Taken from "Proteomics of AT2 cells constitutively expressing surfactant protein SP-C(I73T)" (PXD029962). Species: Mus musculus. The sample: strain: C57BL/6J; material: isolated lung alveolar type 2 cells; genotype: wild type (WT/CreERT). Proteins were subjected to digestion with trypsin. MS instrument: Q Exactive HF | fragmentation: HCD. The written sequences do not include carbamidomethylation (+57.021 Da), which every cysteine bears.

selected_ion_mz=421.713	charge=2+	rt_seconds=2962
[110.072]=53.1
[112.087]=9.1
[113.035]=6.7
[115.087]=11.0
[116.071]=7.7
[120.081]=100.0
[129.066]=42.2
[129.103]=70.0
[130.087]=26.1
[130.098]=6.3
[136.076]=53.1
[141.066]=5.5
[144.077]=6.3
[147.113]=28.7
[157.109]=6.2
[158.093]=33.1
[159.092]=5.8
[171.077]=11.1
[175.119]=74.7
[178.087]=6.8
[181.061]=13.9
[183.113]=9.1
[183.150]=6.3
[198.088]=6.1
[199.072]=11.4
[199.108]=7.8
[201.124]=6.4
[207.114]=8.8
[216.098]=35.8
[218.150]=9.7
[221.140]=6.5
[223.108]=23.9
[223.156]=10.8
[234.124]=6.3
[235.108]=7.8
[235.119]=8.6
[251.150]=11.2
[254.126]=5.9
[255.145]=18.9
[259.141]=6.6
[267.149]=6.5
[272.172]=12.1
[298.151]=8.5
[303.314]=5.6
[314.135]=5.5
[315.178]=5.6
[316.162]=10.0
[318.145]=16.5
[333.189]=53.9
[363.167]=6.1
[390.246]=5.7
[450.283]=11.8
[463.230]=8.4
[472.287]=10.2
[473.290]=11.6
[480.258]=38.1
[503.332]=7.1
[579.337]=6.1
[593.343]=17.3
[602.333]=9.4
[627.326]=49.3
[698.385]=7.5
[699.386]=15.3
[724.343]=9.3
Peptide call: TNFFGTR, probability 0.95
Modified residues: none
Elemental formula: C38H55N11O11
Theoretical neutral mass: 841.4083 Da
Bonds covered: 4 of 6
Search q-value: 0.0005
Precursor neutral mass: 841.411 Da
Peak assignments: 120.081: immonium F, 175.119: y(1), 333.189: y(3), 627.326: y(5), 480.258: y(4), 216.098: b(2), 158.093: y(1)-NH3, 199.072: b(2)-NH3, 316.162: y(3)-NH3, 724.343: y(6)-NH3, 112.087: immonium R-NH3, 463.230: y(4)-NH3, 259.141: y(2)-NH3, 157.109: y(1)-H2O, 363.167: b(3), 198.088: b(2)-H2O, 315.178: y(3)-H2O